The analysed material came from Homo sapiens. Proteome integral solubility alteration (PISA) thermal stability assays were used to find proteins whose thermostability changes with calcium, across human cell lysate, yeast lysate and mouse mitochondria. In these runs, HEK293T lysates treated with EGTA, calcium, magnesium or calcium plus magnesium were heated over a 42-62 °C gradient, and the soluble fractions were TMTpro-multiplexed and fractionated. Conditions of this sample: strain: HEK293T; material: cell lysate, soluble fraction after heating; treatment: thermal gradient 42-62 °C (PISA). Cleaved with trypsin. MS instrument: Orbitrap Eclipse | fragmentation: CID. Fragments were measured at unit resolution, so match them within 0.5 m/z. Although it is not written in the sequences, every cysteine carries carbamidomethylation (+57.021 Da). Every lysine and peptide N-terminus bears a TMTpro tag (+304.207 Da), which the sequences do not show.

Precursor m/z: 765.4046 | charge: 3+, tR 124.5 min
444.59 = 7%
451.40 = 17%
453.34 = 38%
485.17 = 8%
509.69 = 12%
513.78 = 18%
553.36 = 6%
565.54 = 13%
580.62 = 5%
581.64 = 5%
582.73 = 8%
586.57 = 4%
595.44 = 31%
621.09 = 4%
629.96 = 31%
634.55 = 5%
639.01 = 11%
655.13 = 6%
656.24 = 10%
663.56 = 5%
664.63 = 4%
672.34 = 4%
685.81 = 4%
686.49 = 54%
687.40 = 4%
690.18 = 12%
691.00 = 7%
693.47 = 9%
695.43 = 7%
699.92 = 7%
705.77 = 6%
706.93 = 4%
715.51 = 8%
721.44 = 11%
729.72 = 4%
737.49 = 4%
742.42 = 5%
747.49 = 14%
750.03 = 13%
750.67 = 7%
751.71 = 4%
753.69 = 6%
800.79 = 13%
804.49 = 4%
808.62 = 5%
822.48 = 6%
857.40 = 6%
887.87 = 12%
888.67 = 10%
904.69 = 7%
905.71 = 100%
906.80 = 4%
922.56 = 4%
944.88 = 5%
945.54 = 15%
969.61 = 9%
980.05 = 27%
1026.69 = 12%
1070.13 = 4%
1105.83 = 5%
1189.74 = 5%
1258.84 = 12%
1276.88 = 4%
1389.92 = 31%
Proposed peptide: TDLMGFGYSLPDQNK
Probability: 0.99
Elemental formula: C90[13C]14H162N20[15N]4O31S
Monoisotopic mass: 2293.1910 Da
Mass error: +0.4 ppm
Backbone bonds with an ion: 12 of 14
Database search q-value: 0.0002
Peak assignments: {"451.40": "y1", "453.34": "y5^2+", "513.78": "b7^2+", "553.36": "y7^2+", "565.54": "y2", "595.44": "b8^2+", "629.96": "b9-H2O^2+", "634.55": "b3", "639.01": "b9^2+", "663.56": "y9^2+", "686.49": "b10-H2O^2+", "693.47": "y3", "747.49": "b4-H2O", "804.49": "b5-H2O", "808.62": "y4", "822.48": "b5", "887.87": "y13^2+", "905.71": "y5", "906.80": "y5 isotope", "922.56": "b14^2+", "969.61": "b6", "1026.69": "b7", "1105.83": "y7", "1189.74": "b8", "1258.84": "b9-H2O", "1276.88": "b9", "1389.92": "b10"}